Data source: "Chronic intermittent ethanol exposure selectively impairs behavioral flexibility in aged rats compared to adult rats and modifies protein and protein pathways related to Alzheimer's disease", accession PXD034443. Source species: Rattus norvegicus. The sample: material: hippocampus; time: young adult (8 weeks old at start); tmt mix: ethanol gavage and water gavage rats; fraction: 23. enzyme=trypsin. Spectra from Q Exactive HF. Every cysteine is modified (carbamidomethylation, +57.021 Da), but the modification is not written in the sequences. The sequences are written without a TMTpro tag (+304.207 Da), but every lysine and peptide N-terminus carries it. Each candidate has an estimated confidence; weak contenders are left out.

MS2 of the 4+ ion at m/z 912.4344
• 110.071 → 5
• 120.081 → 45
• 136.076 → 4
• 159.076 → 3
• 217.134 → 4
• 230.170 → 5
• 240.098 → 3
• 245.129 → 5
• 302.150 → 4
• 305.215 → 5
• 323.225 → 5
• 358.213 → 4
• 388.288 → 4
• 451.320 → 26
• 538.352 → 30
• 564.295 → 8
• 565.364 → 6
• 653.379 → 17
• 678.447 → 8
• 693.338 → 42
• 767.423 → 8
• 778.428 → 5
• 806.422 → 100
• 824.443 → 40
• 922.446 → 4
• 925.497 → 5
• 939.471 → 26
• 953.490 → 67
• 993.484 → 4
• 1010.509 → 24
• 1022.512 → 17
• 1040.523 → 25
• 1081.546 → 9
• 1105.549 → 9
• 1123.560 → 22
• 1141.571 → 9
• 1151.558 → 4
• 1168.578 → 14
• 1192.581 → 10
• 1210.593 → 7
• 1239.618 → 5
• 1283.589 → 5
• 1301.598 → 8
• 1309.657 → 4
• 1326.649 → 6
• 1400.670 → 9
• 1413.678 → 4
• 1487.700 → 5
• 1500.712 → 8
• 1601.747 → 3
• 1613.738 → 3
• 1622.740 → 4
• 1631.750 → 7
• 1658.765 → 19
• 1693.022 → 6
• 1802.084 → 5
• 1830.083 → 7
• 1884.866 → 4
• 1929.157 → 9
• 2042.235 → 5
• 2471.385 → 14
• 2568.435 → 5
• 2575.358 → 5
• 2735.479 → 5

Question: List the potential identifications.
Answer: {"GSDELFSTCVSNGPFIMSSSASAAN[+0.9840]GNDSK": "near certain, 99%"}

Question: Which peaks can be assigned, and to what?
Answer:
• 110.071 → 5 unassigned
• 120.081 → 45 immonium F
• 136.076 → 4 unassigned
• 159.076 → 3 int. SA
• 217.134 → 4 int. PF-CO
• 230.170 → 5 unassigned
• 240.098 → 3 unassigned
• 245.129 → 5 int. PF
• 302.150 → 4 int. GPF
• 305.215 → 5 whole tag
• 323.225 → 5 unassigned
• 358.213 → 4 int. PFI
• 388.288 → 4 unassigned
• 451.320 → 26 y1
• 538.352 → 30 y2
• 564.295 → 8 b3
• 565.364 → 6 unassigned
• 653.379 → 17 y3
• 678.447 → 8 unassigned
• 693.338 → 42 b4
• 767.423 → 8 y4
• 778.428 → 5 a5
• 806.422 → 100 b5
• 824.443 → 40 y5
• 922.446 → 4 y6-NH3
• 925.497 → 5 a6
• 939.471 → 26 y6
• 953.490 → 67 b6
• 993.484 → 4 y7-NH3
• 1010.509 → 24 y7
• 1022.512 → 17 b7-H2O
• 1040.523 → 25 b7
• 1081.546 → 9 y8
• 1105.549 → 9 unassigned
• 1123.560 → 22 b8-H2O
• 1141.571 → 9 b8
• 1151.558 → 4 y9-NH3
• 1168.578 → 14 y9
• 1192.581 → 10 unassigned
• 1210.593 → 7 unassigned
• 1239.618 → 5 y10
• 1283.589 → 5 b9-H2O
• 1301.598 → 8 b9
• 1309.657 → 4 unassigned
• 1326.649 → 6 y11
• 1400.670 → 9 b10
• 1413.678 → 4 y12
• 1487.700 → 5 b11
• 1500.712 → 8 y13
• 1601.747 → 3 b12
• 1613.738 → 3 y14-H2O
• 1622.740 → 4 unassigned
• 1631.750 → 7 y14
• 1658.765 → 19 b13
• 1693.022 → 6 unassigned
• 1802.084 → 5 unassigned
• 1830.083 → 7 unassigned
• 1884.866 → 4 b15-H2O
• 1929.157 → 9 unassigned
• 2042.235 → 5 unassigned
• 2471.385 → 14 unassigned
• 2568.435 → 5 unassigned
• 2575.358 → 5 unassigned
• 2735.479 → 5 unassigned